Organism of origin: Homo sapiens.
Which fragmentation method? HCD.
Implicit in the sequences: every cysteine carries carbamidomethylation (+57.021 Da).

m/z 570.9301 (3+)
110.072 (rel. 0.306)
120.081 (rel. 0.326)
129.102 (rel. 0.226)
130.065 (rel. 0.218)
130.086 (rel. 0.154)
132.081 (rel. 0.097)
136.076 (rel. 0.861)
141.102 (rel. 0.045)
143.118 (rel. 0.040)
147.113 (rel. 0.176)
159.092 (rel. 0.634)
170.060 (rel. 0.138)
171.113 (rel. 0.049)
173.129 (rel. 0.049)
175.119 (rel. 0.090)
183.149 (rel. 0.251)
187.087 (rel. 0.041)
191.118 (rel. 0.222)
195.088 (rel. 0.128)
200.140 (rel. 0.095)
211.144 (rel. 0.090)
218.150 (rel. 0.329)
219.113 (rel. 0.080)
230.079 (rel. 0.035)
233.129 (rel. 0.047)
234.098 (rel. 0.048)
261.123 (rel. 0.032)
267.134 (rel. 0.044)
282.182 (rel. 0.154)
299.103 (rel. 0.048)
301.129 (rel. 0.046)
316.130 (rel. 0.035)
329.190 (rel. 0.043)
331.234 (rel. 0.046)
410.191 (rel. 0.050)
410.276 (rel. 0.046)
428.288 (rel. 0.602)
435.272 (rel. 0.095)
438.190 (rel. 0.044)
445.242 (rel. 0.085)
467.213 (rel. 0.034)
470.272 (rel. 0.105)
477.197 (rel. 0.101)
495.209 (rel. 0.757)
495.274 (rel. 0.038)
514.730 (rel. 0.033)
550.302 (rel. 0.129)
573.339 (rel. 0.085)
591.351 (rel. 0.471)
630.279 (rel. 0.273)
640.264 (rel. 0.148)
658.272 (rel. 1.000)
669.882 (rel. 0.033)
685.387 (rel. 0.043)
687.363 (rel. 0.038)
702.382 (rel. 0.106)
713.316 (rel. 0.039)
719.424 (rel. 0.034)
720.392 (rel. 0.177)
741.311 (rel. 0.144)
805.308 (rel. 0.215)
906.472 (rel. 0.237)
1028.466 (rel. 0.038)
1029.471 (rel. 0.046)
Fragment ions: 147.113: y1 | 218.150: y2 | 331.234: y3 | 428.288: y4 | 591.351: y5 | 720.392: y6 | 906.472: y7 | 195.088: b2 | 438.190: b4 | 495.209: b5 | 658.272: b6 | 805.308: b7 | 129.102: y1-H2O | 130.086: y1-NH3 | 200.140: y2-H2O | 410.276: y4-H2O | 702.382: y6-H2O | 234.098: b3-H2O | 477.197: b5-H2O | 640.264: b6-H2O | 741.311: b7-CH4SO | 410.191: a4 | 467.213: a5 | 630.279: a6 | 183.149: int. PI-CO | 211.144: int. PI | 233.129: int. YP-CO | 261.123: int. YP | 282.182: int. PIA | 301.129: int. GGW | 316.130: int. WE | 445.242: int. YPIA | 110.072: immonium H | 136.076: immonium Y | 159.092: immonium W
Call: HGGWGYM[Oxidation]WEYPIAK
Confidence: near certain, 99%
PTMs: oxidation on M7
Theoretical neutral mass: 1709.7660 Da
Share of listed intensity explained: 78%
Backbone bonds with an ion: 11 of 13
From protein: Long-chain specific acyl-CoA dehydrogenase, mitochondrial (ACADL, P28330)
Location: 387-400
Taxon: Homo sapiens
Order not shown by the fragments: H1-G2, G3-W4